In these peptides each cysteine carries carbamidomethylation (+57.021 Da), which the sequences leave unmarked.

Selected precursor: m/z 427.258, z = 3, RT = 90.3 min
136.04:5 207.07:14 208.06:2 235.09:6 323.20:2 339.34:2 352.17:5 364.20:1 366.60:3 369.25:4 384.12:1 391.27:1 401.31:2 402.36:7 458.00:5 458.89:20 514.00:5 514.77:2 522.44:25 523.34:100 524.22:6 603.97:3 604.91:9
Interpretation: AYELALYLR[Label:13C(6)]R[Label:13C(6)] (99%)
Modifications: a heavy SILAC label on R9 and a heavy SILAC label on R10
Formula: C47[13C]12H94N16O15
Share of listed intensity explained: 72%
Bond coverage: 5 of 9
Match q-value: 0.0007
Protein: Isoform IIb of Profilin-2 (PFN2, P35080-2)
Position in protein: 128-137
Protein's organism: Homo sapiens
Peaks accounted for: [(366.60, "y5++"), (402.36, "y6++"), (458.89, "y7++"), (523.34, "y8++"), (604.91, "y9++"), (235.09, "b2"), (364.20, "b3"), (207.07, "a2"), (136.04, "immonium Y")]

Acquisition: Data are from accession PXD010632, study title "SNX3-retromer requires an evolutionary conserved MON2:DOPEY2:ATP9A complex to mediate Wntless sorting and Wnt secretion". Sample organism: Homo sapiens. Experimental condition: strain: RPE-1; material: cell lysate; extract: GFP nanotrap immunoprecipitation; silac channels: GFP (light), GFP-SNX3 (medium), GFP-SNX12 (heavy). The proteins had been digested by trypsin. The fragmentation method was CID, and the measurements were made on LTQ Orbitrap Velos. Fragment m/z values are accurate only to about 0.5.